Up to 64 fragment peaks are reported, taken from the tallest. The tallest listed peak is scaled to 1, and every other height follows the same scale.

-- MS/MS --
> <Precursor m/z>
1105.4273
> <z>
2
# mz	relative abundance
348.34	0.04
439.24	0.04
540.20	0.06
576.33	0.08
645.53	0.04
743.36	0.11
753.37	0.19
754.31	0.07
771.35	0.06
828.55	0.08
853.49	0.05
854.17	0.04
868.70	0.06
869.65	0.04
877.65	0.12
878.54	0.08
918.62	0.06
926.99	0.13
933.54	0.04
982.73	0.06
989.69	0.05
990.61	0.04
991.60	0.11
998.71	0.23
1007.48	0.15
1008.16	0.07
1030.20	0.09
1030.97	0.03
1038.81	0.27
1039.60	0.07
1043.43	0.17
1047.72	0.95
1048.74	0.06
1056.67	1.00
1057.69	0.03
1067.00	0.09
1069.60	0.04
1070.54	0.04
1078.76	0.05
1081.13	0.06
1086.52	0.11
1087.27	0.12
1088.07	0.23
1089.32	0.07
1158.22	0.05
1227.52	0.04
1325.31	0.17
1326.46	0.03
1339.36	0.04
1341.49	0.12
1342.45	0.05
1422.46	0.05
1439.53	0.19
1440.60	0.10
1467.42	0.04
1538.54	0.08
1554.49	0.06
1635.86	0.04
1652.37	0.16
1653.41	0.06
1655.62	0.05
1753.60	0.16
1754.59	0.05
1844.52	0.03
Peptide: EVEVTNVNS[Phospho]DGDQS[Phospho]DINSK (confidence 0.90) / EVEVTNVNS[Phospho]DGDQSDINS[Phospho]K (confidence 0.05)
Mods: phosphorylation on S9 and phosphorylation on S14
Molecular formula: C81H134N24O44P2
Intensity explained: 47%
Bonds covered: 9 of 18
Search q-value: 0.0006
Observed mass: 2208.840 Da
Order not fixed by the main ion series: E1-V2, T5-N6, S9-D10, G11-S14, D15-I16, N17-K19
Ions assigned (best match):
* 348.34 = y3+
* 439.24 = b4-H2O+
* 540.20 = b5-H2O+
* 576.33 = y5+
* 645.53 = y6-H3PO4+
* 743.36 = y6+ or a7+
* 753.37 = b7-H2O+
* 771.35 = b7+
* 828.55 = y15-H3PO4++
* 853.49 = y7-H2O+
* 877.65 = y15++ or y16-H3PO4++
* 926.99 = y16++
* 991.60 = y17++
* 1043.43 = y9+
* 1056.67 = precursor-H3PO4++
* 1069.60 = b10-H3PO4+
* 1227.52 = y11-H3PO4+
* 1325.31 = y11+
* 1326.46 = y11+ 13C
* 1341.49 = y12-H3PO4+
* 1342.45 = y12-H3PO4+ 13C
* 1422.46 = y12-NH3+
* 1439.53 = y12+
* 1538.54 = y13+
* 1554.49 = y14-H3PO4+
* 1655.62 = y15-H3PO4+
* 1753.60 = y15+

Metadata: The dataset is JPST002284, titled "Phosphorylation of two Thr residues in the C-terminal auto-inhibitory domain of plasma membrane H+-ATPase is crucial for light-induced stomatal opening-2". This sample is of Arabidopsis thaliana origin. Sample details: material: guard cell protoplasts; extract: phosphopeptide enrichment (HAMMOC titania). Digestion of the proteins employed trypsin. Recorded on LTQ Orbitrap. Expect fragment mass errors of up to 0.5 m/z.